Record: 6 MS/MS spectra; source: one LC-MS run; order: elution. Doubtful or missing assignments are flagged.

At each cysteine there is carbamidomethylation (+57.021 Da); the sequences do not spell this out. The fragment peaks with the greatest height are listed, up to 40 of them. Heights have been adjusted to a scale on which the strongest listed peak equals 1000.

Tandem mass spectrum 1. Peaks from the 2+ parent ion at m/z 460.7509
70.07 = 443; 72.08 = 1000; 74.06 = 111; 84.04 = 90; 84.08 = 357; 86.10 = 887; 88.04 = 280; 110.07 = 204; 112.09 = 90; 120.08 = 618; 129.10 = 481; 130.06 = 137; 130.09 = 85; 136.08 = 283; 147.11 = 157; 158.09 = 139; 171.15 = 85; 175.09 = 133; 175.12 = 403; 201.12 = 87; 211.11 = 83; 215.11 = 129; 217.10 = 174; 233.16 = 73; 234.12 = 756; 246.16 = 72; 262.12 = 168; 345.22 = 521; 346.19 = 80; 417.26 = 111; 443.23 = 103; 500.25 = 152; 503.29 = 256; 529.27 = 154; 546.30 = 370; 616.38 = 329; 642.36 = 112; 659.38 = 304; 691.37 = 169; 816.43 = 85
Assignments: 175.12 -> y1; 246.16 -> y2; 417.26 -> y3; 546.30 -> y4; 659.38 -> y5; 262.12 -> b2; 158.09 -> y1-NH3; 529.27 -> y4-NH3; 642.36 -> y5-NH3; 234.12 -> a2; 84.04 -> immonium E-H2O; 86.10 -> immonium L/I; 112.09 -> immonium R-NH3; 120.08 -> immonium F
Match: NFIEK[+43.0058]AR
Probability: 90%
Also possible: none
Mods: carbamylation on K5
Chemical formula: C40H65N13O12
Theoretical neutral mass: 919.4876 Da
Error: -0.3 ppm
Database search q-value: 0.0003
Taxon: Dreissena polymorpha

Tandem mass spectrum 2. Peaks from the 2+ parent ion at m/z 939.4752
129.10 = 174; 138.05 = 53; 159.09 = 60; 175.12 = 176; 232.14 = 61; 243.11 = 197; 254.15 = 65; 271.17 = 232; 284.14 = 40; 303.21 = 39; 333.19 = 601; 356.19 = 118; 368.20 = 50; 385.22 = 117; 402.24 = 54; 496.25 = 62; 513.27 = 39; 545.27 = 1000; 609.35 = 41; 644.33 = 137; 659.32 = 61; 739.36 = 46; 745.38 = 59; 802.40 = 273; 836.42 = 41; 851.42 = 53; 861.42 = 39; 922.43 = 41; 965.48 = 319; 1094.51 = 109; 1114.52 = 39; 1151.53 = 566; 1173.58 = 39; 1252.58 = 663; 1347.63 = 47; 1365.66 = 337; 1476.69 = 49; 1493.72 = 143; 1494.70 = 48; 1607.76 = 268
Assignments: 175.12 -> y1; 232.14 -> y2; 333.19 -> y3; 545.27 -> y5; 644.33 -> y6; 745.38 -> y7; 802.40 -> y8; 965.48 -> y9; 1094.51 -> y10; 1151.53 -> y11; 1252.58 -> y12; 1365.66 -> y13; 1493.72 -> y14; 1607.76 -> y15; 271.17 -> b2; 385.22 -> b3; 513.27 -> b4; 1476.69 -> y14-NH3; 254.15 -> b2-NH3; 368.20 -> b3-NH3; 496.25 -> b4-NH3; 243.11 -> internal NQ; 356.19 -> internal NQL
Match: VK[+43.0058]NQLTGEYGTVPDTGR
Probability: 75%
Also possible: [+43.0058]-VKNQLTGEYGTVPDTGR (confidence 10%)

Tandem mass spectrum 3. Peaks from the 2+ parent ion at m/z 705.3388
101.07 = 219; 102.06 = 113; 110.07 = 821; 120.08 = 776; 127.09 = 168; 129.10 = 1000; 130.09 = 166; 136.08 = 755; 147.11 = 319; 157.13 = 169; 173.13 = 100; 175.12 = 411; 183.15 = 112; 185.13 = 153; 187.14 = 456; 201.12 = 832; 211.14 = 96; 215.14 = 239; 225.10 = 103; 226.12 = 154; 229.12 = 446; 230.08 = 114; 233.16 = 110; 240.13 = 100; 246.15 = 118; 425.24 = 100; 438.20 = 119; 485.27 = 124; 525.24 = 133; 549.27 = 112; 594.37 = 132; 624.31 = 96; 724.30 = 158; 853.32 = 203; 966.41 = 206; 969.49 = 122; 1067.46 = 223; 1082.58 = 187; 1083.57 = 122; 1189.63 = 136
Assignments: 147.11 -> y1; 724.30 -> y6; 853.32 -> y7; 966.41 -> y8; 1067.46 -> y9; 229.12 -> b2; 129.10 -> y1-H2O; 130.09 -> y1-NH3; 425.24 -> b4-H2O; 201.12 -> a2; 102.06 -> immonium E
Match: DILTLECNSSEK isolated at M+1
Probability: 99%
Also possible: none
Mods: only the fixed ones
Chemical formula: C57H97N15O24S
Theoretical neutral mass: 1407.6552 Da
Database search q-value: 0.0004
Taxon: Dreissena polymorpha

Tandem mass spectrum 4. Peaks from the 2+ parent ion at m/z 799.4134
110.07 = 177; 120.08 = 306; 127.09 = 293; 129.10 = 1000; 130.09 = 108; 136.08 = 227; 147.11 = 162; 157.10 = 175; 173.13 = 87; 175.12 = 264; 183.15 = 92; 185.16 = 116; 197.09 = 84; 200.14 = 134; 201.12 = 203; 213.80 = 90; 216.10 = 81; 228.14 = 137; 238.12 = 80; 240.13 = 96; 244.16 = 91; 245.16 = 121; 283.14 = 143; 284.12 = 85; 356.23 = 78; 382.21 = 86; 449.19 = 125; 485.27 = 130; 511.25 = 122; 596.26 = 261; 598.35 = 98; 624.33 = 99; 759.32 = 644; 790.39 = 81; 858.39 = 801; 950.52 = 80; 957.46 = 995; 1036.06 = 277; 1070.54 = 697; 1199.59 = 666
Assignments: -
Match: none found

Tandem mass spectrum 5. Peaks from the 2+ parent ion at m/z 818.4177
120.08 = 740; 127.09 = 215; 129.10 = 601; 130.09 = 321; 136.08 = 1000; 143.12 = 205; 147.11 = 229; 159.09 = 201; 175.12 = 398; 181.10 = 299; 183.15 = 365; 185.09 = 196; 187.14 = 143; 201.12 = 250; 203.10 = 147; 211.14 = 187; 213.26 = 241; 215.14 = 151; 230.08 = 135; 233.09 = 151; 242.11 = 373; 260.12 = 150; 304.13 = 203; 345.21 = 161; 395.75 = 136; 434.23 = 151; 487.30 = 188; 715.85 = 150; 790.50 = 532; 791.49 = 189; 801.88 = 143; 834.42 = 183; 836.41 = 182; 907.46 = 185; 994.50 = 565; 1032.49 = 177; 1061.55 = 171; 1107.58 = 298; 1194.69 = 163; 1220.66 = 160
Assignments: 175.12 -> y1; 487.30 -> y4; 836.41 -> y7; 907.46 -> y8; 994.50 -> y9; 1107.58 -> y10; 1220.66 -> y11; 230.08 -> b2; 120.08 -> immonium F
Match: DNGQLLSASFDQAIR isolated at M+1
Probability: 98%
Also possible: none
Mods: none
Chemical formula: C69H111N21O25
Theoretical neutral mass: 1633.8060 Da
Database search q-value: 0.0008
Taxon: Dreissena polymorpha

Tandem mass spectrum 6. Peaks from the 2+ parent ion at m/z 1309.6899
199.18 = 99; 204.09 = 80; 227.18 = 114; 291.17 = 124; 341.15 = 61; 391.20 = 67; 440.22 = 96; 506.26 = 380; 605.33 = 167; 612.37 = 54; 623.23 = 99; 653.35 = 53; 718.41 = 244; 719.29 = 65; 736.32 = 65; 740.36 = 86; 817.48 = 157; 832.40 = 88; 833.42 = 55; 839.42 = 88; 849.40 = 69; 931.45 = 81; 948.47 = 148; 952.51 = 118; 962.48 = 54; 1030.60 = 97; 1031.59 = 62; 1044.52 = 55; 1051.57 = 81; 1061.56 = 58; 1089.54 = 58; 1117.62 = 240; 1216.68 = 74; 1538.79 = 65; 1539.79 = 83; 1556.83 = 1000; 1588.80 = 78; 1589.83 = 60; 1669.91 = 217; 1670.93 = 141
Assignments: 291.17 -> y3; 506.26 -> y5; 605.33 -> y6; 718.41 -> y7; 817.48 -> y8; 1030.60 -> y11; 1117.62 -> y12; 1216.68 -> y13; 1556.83 -> y16; 1669.91 -> y17; 227.18 -> b2; 948.47 -> b8; 1061.56 -> b9; 1539.79 -> y16-NH3; 653.35 -> b6-H2O; 931.45 -> b8-NH3; 1044.52 -> b9-NH3; 199.18 -> a2; 341.15 -> internal PNE; 391.20 -> internal NYL; 440.22 -> internal PNEV
Match: LLVDTENYLPNEVSGGVVLVSQSGK isolated at M+1
Probability: 90%
Also possible: none
Mods: none
Chemical formula: C115H189N29O40
Theoretical neutral mass: 2616.3647 Da
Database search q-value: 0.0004
Taxon: Dreissena polymorpha

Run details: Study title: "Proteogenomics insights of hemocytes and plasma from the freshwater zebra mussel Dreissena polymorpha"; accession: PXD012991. The sample is from Dreissena polymorpha. The digestion used trypsin. Tandem mass spectra were obtained on Q Exactive.